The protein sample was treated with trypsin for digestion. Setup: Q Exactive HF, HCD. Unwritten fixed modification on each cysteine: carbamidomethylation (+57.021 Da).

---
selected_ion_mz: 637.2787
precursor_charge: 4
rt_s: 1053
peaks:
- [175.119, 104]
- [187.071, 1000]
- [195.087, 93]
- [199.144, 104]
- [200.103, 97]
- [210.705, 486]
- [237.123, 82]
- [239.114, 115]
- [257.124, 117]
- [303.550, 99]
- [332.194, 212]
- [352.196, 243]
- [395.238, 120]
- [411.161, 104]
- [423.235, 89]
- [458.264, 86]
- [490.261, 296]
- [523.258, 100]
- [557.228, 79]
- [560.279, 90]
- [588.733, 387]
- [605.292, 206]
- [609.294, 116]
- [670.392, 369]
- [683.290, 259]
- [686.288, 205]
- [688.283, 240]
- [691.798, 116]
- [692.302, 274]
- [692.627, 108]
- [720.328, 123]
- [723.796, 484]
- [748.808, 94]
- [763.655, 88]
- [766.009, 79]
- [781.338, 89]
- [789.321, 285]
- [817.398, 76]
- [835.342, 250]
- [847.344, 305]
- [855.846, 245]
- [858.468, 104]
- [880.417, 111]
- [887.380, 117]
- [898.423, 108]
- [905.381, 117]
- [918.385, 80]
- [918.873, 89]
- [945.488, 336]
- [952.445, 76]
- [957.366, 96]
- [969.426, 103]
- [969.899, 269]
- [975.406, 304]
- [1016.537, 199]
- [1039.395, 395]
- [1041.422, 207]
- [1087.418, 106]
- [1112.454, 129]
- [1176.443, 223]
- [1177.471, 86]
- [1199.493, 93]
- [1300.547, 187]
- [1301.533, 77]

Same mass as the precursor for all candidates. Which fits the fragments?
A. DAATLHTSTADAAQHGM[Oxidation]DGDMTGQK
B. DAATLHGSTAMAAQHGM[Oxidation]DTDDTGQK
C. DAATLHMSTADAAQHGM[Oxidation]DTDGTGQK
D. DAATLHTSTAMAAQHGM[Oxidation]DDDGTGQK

Best fit: D

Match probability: 99%
Labelled peaks: 187.071 is b2, 195.087 is HG internal, 200.103 is AQ internal, 237.123 is y5-NH3^2+, 239.114 is HT internal, 332.194 is y3, 352.196 is TLH internal, 423.235 is ATLH internal, 490.261 is y5, 588.733 is y11^2+, 605.292 is y6, 609.294 is b6, 686.288 is b20^3+, 688.283 is y13^2+, 691.798 is y14-CH4SO^2+, 692.302 is y20^3+, 720.328 is y7, 723.796 is y14^2+, 763.655 is y22^3+, 789.321 is y15^2+, 835.342 is y8, 880.417 is b9-H2O, 898.423 is b9, 905.381 is b18-NH3^2+, 918.385 is y9-CH4SO, 918.873 is y18^2+, 975.406 is y10-CH4SO, 1039.395 is y10, 1112.454 is y11-CH4SO, 1176.443 is y11